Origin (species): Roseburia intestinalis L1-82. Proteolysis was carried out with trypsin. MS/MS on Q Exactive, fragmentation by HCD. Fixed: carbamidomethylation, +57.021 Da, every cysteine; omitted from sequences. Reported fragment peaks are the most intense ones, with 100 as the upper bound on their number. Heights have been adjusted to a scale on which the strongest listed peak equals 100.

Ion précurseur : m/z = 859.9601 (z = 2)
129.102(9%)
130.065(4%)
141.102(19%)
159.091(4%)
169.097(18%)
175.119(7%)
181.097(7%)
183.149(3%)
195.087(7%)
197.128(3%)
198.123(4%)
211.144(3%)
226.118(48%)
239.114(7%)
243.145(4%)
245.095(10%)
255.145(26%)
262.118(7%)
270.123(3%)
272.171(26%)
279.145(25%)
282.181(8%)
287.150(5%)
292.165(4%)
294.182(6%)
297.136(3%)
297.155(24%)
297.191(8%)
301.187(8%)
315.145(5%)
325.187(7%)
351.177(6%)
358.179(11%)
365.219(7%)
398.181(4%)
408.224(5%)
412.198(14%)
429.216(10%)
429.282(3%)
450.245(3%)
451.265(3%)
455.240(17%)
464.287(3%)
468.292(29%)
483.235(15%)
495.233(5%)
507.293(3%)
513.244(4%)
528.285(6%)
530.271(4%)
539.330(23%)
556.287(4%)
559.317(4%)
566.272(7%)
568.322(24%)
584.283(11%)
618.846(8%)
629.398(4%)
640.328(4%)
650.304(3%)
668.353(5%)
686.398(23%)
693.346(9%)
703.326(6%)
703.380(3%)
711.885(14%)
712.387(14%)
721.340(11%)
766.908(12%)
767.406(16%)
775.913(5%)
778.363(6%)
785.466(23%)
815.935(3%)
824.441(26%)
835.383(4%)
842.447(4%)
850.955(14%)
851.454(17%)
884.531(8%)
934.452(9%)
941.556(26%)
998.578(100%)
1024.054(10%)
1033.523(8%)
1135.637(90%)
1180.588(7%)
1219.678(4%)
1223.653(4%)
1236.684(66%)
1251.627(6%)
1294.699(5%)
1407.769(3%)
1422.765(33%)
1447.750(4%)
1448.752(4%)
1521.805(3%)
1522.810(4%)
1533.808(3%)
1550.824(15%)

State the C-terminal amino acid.
That is arginine (R).

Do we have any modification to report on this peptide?
No, none.

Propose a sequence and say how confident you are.
#1 APQWTHGGVVFAPVPR	very strong

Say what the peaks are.
y1+ 175.119, y2+ 272.171, y4+ 468.292, y5+ 539.330, y6+ 686.398, y7+ 785.466, y8+ 884.531, y9+ 941.556, y10+ 998.578, y11+ 1135.637, y11++ 568.322, y12+ 1236.684, y12++ 618.846, y13+ 1422.765, y13++ 711.885, y14+ 1550.824, y14++ 775.913, y15++ 824.441, b2+ 169.097, b3+ 297.155, b4+ 483.235, b5+ 584.283, b6+ 721.340, b7+ 778.363, b8+ 835.383, b9+ 934.452, b10+ 1033.523, b11+ 1180.588, b12+ 1251.627, b14+ 1447.750, y2-NH3+ 255.145, y4-NH3+ 451.265, y14-NH3+ 1533.808, y14-H2O++ 766.908, y14-NH3++ 767.406, y15-NH3++ 815.935, b3-H2O+ 279.145, b5-H2O+ 566.272, b6-H2O+ 703.326, a2+ 141.102, a4+ 455.240, a5+ 556.287, a6+ 693.346, p-H2O++ 850.955, p-NH3++ 851.454, internal HG 195.087, internal PV 197.128, internal PQ-CO 198.123, internal PQ 226.118, internal TH 239.114, internal QW-CO 287.150, internal PVP 294.182, internal QW 315.145, internal HGGV 351.177, internal APVP 365.219, internal PQW 412.198, internal PQWT 513.244, internal PQWTH 650.304, immonium W 159.091, y13++ isotope 712.387, b14+ isotope 1448.752
Likely co-fragmented peptide: M(+15.99)PIAVPAGVTVDIAENNHVTVKGPK, charge 3, m/z 858.46; its peaks: b2+ 245.095, y3+ 301.187, b3+ 358.179, b4+ 429.216, y4+ 429.282, b5+ 528.285, y6+ 629.398, y14+ 1521.805